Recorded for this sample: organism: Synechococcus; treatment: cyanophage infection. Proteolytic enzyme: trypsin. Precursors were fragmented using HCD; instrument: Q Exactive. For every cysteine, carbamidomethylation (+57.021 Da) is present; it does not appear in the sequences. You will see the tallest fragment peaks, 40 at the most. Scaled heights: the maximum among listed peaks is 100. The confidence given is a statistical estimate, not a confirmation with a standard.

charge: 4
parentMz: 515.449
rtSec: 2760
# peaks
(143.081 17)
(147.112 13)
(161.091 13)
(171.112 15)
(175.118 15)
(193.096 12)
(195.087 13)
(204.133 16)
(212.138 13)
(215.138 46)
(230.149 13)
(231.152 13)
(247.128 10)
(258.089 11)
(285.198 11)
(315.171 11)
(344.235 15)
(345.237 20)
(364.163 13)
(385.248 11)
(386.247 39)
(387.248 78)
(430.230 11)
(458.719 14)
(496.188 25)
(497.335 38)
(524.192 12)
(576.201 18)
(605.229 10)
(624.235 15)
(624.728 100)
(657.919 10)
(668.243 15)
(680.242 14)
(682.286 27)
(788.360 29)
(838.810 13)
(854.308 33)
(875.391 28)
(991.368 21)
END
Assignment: STGHANNEPCHGEGSCGCK
P(correct): 99%
Other possibilities: nothing close
PTMs: only the fixed ones | Elemental formula: C77H119N29O32S3 | Calculated mass: 2057.7738 Da | Cleavages seen: 13 of 18 | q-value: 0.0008 | Residues whose order the peaks leave open: A5-N7, G12-E13, G14-S15, G17-C18
Peak labels: y1 = 147.112, a2 = 161.091, internal GH = 195.087, internal PC = 258.089, y3 = 364.163, y9(2+) = 496.188, y4 = 524.192, y10(2+) = 576.201, y16(3+) = 605.229, y17(3+) = 624.235, y11(2+) = 624.728, y18(3+) = 657.919, y6 = 668.243, y12-H2O(2+) = 680.242, b7 = 682.286, y15(2+) = 838.810, y8 = 854.308, y9 = 991.368